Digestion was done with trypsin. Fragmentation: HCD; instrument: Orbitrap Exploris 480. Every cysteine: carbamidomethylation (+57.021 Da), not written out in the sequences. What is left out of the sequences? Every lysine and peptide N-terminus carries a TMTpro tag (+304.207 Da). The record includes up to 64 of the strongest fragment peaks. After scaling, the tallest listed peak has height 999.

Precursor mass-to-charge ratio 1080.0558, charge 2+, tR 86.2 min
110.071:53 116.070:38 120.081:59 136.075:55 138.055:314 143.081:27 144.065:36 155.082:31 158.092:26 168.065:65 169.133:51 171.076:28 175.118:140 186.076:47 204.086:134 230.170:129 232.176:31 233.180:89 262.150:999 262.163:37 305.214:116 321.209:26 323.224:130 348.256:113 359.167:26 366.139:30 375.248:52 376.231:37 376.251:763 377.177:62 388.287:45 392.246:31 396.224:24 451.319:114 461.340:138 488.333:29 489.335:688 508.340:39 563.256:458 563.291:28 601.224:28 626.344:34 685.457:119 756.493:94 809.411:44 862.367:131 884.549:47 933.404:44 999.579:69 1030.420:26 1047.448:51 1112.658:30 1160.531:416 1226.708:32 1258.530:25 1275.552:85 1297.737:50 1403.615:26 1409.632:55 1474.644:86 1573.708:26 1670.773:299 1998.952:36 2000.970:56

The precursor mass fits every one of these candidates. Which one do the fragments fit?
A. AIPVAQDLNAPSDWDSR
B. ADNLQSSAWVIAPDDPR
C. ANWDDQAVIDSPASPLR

A. Matched b and y ion counts: 22 for A, 2 for B and 2 for C.

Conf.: very high
Peak identities: 175.118 is y1, 262.150 is y2, 377.177 is y3, 563.256 is y4, 862.367 is y7, 933.404 is y8, 1047.448 is y9, 1160.531 is y10, 1275.552 is y11, 1403.615 is y12, 1474.644 is y13, 1573.708 is y14, 1670.773 is y15, 376.251 is b1, 489.335 is b2, 685.457 is b4, 756.493 is b5, 884.549 is b6, 999.579 is b7, 1112.658 is b8, 1226.708 is b9, 1297.737 is b10, 158.092 is y1-NH3, 359.167 is y3-H2O, 1030.420 is y9-NH3, 1258.530 is y11-NH3, 348.256 is a1, 461.340 is a2, 396.224 is internal PVAQ, 601.224 is internal PSDWD, 305.214 is tag ion